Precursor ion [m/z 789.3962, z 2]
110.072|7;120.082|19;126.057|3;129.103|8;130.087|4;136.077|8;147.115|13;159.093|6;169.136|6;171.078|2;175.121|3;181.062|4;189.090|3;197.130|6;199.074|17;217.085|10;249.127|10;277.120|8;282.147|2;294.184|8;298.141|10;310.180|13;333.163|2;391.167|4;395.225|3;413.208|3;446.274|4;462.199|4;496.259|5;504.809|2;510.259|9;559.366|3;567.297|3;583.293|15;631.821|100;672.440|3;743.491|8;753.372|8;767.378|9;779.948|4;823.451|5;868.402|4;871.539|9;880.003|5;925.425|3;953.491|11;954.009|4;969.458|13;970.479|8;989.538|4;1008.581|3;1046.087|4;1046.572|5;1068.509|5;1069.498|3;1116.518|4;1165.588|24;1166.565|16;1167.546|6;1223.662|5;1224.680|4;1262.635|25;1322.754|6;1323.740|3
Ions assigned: 147.115: y1, 310.180: y2, 496.259: y3, 567.297: y4, 753.372: y5, 868.402: y6, 969.458: y7, 1068.509: y8, 1165.588: y9, 583.293: y9++, 1262.635: y10, 631.821: y10++, 217.085: b2, 413.208: b4, 510.259: b5, 129.103: y1-H2O, 130.087: y1-NH3, 199.074: b2-H2O, 298.141: b3-H2O, 189.090: a2, 169.136: internal VP-CO, 197.130: internal VP, 294.184: internal VPP, 136.077: Y immonium, 159.093: W immonium
Likeliest peptide: ESVPPVTDWAWYK
Confidence: 99%
Mods: none | Backbone bonds with an ion: 11 of 12 | From protein: Basigin (BSG, P35613) | Position in protein: 245-257 | Species: Homo sapiens | Neutral mass: 1576.778 Da | Peptide ends: one end was not made by the enzyme | Order not fixed by the main ion series: E1-S2

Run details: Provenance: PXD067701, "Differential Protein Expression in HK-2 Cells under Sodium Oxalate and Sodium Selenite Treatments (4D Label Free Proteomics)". The sample originates from Homo sapiens. The sample: strain: HK-2; material: cells. Proteins were subjected to digestion with trypsin. The peptide ions were fragmented by HCD; the mass spectrometer was Q Exactive.